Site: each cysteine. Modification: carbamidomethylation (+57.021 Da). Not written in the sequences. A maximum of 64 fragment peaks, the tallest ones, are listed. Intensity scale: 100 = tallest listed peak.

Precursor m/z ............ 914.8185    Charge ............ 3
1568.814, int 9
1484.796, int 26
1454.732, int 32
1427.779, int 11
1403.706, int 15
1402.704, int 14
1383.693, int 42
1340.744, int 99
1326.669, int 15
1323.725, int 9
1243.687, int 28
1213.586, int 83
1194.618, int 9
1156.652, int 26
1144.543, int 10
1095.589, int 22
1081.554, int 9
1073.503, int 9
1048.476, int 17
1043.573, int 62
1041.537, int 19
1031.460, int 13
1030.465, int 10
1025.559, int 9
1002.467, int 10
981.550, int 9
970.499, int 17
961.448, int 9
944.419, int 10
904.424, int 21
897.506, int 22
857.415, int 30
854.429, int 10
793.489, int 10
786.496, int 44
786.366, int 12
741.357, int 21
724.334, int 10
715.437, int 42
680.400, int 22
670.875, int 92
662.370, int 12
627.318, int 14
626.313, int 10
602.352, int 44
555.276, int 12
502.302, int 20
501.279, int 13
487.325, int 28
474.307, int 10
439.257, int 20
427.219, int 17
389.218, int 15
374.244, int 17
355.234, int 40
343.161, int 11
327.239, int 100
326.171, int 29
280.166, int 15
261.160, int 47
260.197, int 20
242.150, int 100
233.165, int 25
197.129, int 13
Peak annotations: 327.239 is a_4+, 242.150 is b_3+, 1340.744 is y_12+, 670.875 is y_12++, 1043.573 is y_9+, 602.352 is y_5+, 715.437 is y_6+, 355.234 is b_4+, 326.171 is int(PVE), 1243.687 is y_11+, 487.325 is y_4+, 1484.796 is y_14+, 1156.652 is y_10+, 1095.589 is b_11+, 897.506 is y_8-NH3+, 680.400 is b_7+, 260.197 is y_2+, 439.257 is int(IPVE), 427.219 is int(PSLE), 1403.706 is b_14+ isotope, 627.318 is int(PVELGM), 1402.704 is b_14+, 197.129 is int(PV), 555.276 is int(PSLEQ), 1427.779 is y_13+, 343.161 is int(IDN), 793.489 is b_8+, 626.313 is int(PSLEQA), 1323.725 is y_12-NH3+, 1194.618 is y_22++, 1025.559 is y_9-H2O+, 981.550 is b_10+
Best match: LAGIPVELGMNYGSPSLEQAIDNLLK - 0.99
Formula: C122H200N30O39S
Calculated mass: 2741.4310 Da
Share of listed intensity explained: 61%
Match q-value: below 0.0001
Taxon: Photorhabdus laumondii
Measured neutral mass: 2741.434 Da
Residues the ladder does not order: L1-G3, P5-E7, G9-M10, E18-A20, N23-L24, L25-K26
Probable second peptide in the scan: NMITGAAQM(ox)DGAILVVAATDGPMPQTR/3 at m/z 915.79, with 501.279 is y_4+, 1002.467 is y_9+, 1073.503 is y_10+, 1144.543 is y_11+

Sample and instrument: The sample was obtained from Photorhabdus laumondii. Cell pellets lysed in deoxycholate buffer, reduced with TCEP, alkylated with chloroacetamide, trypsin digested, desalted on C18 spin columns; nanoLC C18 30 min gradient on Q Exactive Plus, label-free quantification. The peptides result from digestion with trypsin.